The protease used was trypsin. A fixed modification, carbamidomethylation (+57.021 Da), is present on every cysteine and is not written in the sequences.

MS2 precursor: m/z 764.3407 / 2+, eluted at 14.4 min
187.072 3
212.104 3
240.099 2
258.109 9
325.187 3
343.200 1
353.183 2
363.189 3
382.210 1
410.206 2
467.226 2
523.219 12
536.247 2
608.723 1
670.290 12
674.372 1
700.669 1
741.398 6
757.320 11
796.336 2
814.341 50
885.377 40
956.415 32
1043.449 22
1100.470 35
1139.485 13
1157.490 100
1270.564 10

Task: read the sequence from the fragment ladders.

The precursor m/z of 764.3407 at charge 2+ translates to a neutral mass of 1526.667 Da.

y series read C-terminus first; origin at water plus a proton (19.018):
y? 363.189: +344.171 = an unresolved gap
y? 523.219: +160.030 = C(+57.02)
y? 670.290: +147.071 = F
y? 757.320: +87.030 = S
y? 814.341: +57.021 = G
y? 885.377: +71.036 = A
y? 956.415: +71.038 = A
y? 1043.449: +87.034 = S
y? 1100.470: +57.021 = G
y? 1157.490: +57.020 = G
Between the last y ion and the whole peptide (MH+): 370.18 = an unresolved gap

We read the b series from the N-terminus, starting from a proton (1.007):
b? 187.072: +186.065 = a gap that could be W, or A + D, or E + G
b? 258.109: +71.037 = A

The complement of y 1157.490 lies 113.08 from b 258.109: L/I

These steps get as far as [186.065 Da]ALGGSAAGSFC[344.171 Da], leaving the gaps open. L stands for leucine or isoleucine, which have the same mass.

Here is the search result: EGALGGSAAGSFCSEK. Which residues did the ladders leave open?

EG weighs 186.064, for the gap of 186.065.
SEK weighs 344.170, for the gap of 344.171.
Calculated mass 1526.667 Da; observed 1526.667 Da.

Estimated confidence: confident
Assignments: 363.189 y3 | 523.219 y4 | 670.290 y5 | 757.320 y6 | 814.341 y7 | 885.377 y8 | 956.415 y9 | 1043.449 y10 | 1100.470 y11 | 1157.490 y12 | 187.072 b2 | 258.109 b3 | 796.336 y7-H2O | 1139.485 y12-H2O | 240.099 b3-H2O | 353.183 b4-H2O | 410.206 b5-H2O | 467.226 b6-H2O